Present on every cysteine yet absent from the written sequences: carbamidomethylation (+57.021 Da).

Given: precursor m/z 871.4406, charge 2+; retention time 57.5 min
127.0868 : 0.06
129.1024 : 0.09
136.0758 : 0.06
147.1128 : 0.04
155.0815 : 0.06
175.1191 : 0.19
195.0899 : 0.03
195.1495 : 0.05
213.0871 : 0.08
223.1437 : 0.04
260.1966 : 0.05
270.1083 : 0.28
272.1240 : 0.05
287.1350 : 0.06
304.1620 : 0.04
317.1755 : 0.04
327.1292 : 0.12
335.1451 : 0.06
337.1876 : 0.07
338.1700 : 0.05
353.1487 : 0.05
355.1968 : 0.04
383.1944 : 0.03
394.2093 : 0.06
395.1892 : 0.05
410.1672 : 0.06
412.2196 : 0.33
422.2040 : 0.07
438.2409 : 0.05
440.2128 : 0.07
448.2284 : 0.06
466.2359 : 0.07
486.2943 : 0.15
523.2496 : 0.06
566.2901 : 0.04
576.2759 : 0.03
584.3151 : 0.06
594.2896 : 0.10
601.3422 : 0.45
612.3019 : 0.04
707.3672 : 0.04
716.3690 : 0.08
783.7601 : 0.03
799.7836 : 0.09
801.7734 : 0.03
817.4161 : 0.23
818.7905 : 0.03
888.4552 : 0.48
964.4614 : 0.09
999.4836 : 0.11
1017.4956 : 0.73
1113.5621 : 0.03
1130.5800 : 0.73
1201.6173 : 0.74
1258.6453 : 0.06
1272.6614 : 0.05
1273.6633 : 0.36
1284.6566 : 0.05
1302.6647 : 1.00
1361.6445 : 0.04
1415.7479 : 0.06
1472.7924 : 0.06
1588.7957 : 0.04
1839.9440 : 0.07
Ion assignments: y1 +R = 175.1191, y5 = 601.3422, y6 +D = 716.3690, y7 +T = 817.4161, y8 +A = 888.4552, y9 +E = 1017.4956, y10 +L = 1130.5800, y11 +A = 1201.6173, y12 +T = 1302.6647, y13 +L = 1415.7479, b2 +GP = 155.0815, b3 +D = 270.1083, b4 +G = 327.1292, b5 +L = 440.2128, b7 +TA = 612.3019, y5-17 = 584.3151, y9-18 = 999.4836, y10-17 = 1113.5621, y12-18 = 1284.6566, b5-18 = 422.2040, b6-18 = 523.2496, b7-18 = 594.2896, b8-18 = 707.3672, a2 = 127.0868, a5 = 412.2196, internal-PD = 213.0871, internal-PDGL = 383.1944
Candidates, best first: {"GPDGLTALEATDNQAIR": "99%"}
Chemical formula: C72H120N22O28

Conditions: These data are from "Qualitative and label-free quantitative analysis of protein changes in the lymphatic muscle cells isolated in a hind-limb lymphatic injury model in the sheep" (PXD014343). Species: Ovis aries. Recorded for this sample: material: primary lymphatic muscle cells (cultured); medium: DMEM high glucose with 10% fetal bovine serum; pooling: cells pooled from three sheep by leg of origin. The protease used was trypsin. Acquisition instrument: Q Exactive.